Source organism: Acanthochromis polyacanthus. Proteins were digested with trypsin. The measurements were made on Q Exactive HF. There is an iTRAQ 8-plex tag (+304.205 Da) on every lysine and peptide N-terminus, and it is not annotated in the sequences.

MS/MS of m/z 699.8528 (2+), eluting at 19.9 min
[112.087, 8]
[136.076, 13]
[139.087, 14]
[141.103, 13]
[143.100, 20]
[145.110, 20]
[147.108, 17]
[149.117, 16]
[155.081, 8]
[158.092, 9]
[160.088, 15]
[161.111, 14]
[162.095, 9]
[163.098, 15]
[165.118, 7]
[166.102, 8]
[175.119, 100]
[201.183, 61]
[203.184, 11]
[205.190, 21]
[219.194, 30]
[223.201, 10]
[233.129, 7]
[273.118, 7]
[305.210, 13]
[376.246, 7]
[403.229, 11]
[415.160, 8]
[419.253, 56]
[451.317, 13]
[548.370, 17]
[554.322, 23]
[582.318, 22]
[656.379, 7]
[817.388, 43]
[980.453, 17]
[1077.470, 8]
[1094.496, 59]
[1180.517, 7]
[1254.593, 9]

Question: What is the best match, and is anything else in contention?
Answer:
#1 NYPGMELDR [99%]

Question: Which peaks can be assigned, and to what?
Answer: Imm-R-NH3 (112.087); Imm-Y (136.076); y1-NH3 (158.092); y1 (175.119); y2-NH3 (273.118); intact tag (305.210); y3 (403.229); b1 (419.253); a2 (554.322); b2 (582.318); y7 (817.388); y8 (980.453)